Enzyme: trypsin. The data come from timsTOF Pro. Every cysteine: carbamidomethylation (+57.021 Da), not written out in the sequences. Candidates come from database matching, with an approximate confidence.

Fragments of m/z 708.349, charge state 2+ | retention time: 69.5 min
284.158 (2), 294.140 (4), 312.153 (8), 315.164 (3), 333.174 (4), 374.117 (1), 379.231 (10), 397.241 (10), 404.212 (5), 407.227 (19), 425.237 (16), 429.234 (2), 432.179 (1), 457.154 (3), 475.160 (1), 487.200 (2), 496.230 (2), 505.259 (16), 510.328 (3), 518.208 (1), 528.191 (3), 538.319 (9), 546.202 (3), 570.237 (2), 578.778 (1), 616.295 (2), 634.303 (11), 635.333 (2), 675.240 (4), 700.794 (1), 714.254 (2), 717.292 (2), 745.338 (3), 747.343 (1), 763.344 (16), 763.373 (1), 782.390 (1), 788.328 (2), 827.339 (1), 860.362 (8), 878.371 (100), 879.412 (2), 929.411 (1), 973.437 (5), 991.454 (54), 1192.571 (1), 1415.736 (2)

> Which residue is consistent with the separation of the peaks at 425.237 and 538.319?
A gap of 113.082 fits leucine or isoleucine (L/I), residue mass 113.084.

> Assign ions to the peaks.
y3 333.174 | y4 404.212 | y5 505.259 | y6 634.303 | y7 763.344 | y8 878.371 | y9 991.454 | y9²⁺ 496.230 | b3 312.153 | b4 425.237 | b5 538.319 | b7 782.390 | y3-H2O 315.164 | y6-H2O 616.295 | y7-H2O 745.338 | y8-H2O 860.362 | y9-H2O 973.437 | b3-H2O 294.140 | b4-H2O 407.227 | b6-H2O 635.333 | a3 284.158 | a4 397.241 | a5 510.328 | int. DEE 374.117 | int. SLID 429.234 | int. IDEE 487.200

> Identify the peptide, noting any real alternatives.
(pyro)-QISLIDEETAEGK
Confidence in the match: 99%
Runners-up: n/a

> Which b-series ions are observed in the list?
b3, b4, b5 and b7.